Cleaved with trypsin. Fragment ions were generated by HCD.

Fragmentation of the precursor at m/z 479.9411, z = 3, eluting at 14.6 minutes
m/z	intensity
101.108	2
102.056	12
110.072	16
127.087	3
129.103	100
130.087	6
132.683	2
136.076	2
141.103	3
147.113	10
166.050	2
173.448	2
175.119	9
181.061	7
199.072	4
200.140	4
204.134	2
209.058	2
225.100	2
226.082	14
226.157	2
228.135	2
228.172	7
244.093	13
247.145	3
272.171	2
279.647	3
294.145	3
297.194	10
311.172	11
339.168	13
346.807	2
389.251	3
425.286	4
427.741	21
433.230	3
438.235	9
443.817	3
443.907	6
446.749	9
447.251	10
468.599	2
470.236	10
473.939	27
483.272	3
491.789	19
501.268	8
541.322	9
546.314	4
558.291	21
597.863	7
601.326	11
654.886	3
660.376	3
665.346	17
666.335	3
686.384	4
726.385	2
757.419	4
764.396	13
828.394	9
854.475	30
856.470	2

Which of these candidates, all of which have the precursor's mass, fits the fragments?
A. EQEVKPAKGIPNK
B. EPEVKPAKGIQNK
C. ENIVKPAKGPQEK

(C)
b and y ions matched in the spectrum: 2 for A, 2 for B and 13 for C.

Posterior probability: 99%
Peak identities:
147.113: y1
501.268: y4
558.291: y5
279.647: y5++
686.384: y6
757.419: y7
854.475: y8
427.741: y8++
491.789: y9++
541.322: y10++
597.863: y11++
654.886: y12++
244.093: b2
129.103: y1-H2O
130.087: y1-NH3
483.272: y9-NH3++
226.082: b2-H2O
339.168: b3-H2O
438.235: b4-H2O
102.056: a1
473.939: precursor-H2O+++
200.140: int. AK
226.157: int. KP
228.135: int. NI
228.172: int. VK
297.194: int. KPA
425.286: int. KPAK
101.108: imm K